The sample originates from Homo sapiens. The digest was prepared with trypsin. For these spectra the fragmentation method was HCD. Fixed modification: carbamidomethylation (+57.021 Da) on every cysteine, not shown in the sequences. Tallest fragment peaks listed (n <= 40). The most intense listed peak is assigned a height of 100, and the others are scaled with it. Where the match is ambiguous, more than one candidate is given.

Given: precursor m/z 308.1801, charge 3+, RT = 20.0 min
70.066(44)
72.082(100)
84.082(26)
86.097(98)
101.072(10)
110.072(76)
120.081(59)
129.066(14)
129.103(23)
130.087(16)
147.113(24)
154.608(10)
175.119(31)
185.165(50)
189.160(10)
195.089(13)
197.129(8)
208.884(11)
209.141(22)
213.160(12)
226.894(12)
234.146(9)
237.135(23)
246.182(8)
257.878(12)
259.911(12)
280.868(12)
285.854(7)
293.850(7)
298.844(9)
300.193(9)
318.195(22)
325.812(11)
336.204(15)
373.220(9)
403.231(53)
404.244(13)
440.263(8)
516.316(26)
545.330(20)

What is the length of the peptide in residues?
8 amino acid residues.

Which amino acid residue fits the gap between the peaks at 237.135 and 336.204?
The interval measures 99.069 and matches valine (V), residue mass 99.068.

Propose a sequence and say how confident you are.
HVVFGHVK
ID confidence: almost certain, 99%

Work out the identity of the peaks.
72.08 -> imm(V); 110.07 -> imm(H); 120.08 -> imm(F); 84.08 -> imm(K-NH3); 147.11 -> y1; 129.10 -> y1-H2O; 237.14 -> b2; 209.14 -> a2; 318.20 -> b3-H2O; 130.09 -> y1-NH3; 336.20 -> b3; 440.26 -> y4; 246.18 -> y2